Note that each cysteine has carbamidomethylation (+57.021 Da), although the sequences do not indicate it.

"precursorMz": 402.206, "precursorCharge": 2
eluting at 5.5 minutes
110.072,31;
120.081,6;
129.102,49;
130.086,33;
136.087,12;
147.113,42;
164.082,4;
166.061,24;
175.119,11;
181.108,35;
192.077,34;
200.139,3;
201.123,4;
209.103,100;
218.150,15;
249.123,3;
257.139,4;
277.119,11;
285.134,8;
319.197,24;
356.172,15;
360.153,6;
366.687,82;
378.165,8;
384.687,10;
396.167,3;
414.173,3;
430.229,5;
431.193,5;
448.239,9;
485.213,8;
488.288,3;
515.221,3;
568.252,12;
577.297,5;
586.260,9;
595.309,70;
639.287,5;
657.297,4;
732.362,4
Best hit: AHFETAK
P(correct): 0.99
Alternatives: none found
Theoretical neutral mass: 802.3974 Da; Explained intensity: 85%; Bond coverage: 6 of 6; Precursor neutral mass: 802.397 Da
Matched peaks:
110.072	imm H
120.081	imm F
129.102	y1-H2O
130.086	y1-NH3
147.113	y1
181.108	a2
200.139	y2-H2O
201.123	y2-NH3
209.103	b2
218.150	y2
249.123	int FE-CO
257.139	int HF-CO
277.119	int FE
285.134	int HF
319.197	y3
356.172	b3
360.153	int FET-H2O
366.687	y6²⁺
378.165	int FET
430.229	y4-H2O
448.239	y4
485.213	b4
515.221	int HFET
568.252	b5-H2O
577.297	y5-H2O
586.260	b5
595.309	y5
639.287	b6-H2O
657.297	b6
732.362	y6

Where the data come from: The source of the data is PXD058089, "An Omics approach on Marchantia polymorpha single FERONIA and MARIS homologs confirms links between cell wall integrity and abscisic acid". Source organism: Marchantia polymorpha. The sample: run type: fraction series; material: thallus with rhizoids; pooled conditions: Tak-1, Tak-2, Mpfer-1, Mpmri-1; extract: strong cation exchange fractionation; fraction: SCX fraction 8. Protease used: trypsin. The instrument was Q Exactive Plus, and the fragmentation method was HCD.